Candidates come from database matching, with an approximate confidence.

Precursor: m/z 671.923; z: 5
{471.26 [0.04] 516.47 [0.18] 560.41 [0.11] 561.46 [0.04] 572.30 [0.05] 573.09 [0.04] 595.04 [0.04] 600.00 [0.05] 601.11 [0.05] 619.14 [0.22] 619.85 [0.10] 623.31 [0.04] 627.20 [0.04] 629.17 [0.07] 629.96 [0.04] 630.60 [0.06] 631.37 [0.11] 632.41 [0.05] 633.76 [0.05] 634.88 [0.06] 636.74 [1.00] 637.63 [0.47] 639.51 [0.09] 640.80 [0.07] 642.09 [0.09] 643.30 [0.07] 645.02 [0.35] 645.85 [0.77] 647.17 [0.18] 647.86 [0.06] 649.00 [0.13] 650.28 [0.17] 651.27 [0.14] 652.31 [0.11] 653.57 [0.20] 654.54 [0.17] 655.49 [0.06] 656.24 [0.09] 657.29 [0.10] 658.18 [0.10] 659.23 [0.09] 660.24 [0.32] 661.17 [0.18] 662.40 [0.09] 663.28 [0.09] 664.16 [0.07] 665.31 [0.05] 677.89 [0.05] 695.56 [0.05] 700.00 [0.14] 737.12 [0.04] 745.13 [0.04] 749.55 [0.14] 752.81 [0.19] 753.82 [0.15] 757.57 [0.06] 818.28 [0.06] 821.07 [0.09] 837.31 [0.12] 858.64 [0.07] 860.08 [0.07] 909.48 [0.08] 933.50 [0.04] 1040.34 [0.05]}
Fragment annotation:
560.41,y6
631.37,y7 +A
858.64,y18²⁺
636.74,b14²⁺
821.07,b18²⁺
837.31,b27³⁺
561.46,y6 13C
632.41,y7 13C
Plausible peptides:
  SDAAPAASDSKPSSAEPAPSSKETPAASEAPSSAAK (likely)
Observed mass: 3354.579 Da

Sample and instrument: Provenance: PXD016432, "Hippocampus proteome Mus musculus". The sample was sourced from Mus musculus. Proteolysis: trypsin. Instrument: Orbitrap Fusion ETD (fragmentation by CID). The fragment scans are low resolution (about ±0.5 m/z).